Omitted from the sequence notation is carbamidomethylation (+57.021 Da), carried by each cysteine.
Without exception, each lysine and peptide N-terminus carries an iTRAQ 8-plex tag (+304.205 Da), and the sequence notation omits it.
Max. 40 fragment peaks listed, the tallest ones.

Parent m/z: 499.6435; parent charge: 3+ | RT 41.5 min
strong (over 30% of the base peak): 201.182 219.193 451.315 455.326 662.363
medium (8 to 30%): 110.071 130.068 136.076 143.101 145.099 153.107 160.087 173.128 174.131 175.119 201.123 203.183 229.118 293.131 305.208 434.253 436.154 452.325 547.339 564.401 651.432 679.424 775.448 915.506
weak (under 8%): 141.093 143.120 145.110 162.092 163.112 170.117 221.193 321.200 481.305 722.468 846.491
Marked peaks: {"451.32": "y(1) +K", "564.40": "y(2) +L", "651.43": "y(3) +S", "722.47": "y(4) +A", "434.25": "b(1) +E", "547.34": "b(2) +I", "662.36": "b(3) +D", "775.45": "b(4) +I", "846.49": "b(5) +A", "915.51": "b(6)-H2O", "173.13": "internal SL-CO", "201.12": "internal SL", "229.12": "internal ID"}
Leading candidate: EIDIASLK (confident)
Mods: only the fixed ones | Precursor error: +1.0 ppm | Intensity explained: 47% | Cleavages seen: 7 of 7 | Source protein: Putative CAP-Gly domain-containing linker protein 1-like isoform X1 (C7M84_008891, A0A3R7PXD1) | Organism: Penaeus vannamei | Precursor neutral mass: 1495.909 Da | Stretches of unproven order: none

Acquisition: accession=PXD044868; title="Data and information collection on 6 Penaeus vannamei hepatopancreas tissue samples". Species sampled: Penaeus vannamei. Conditions of this sample: material: hepatopancreas; treatment: white spot syndrome virus infection; time: 12 h post infection. Peptides were generated by digestion with trypsin. Which instrument? Q Exactive HF.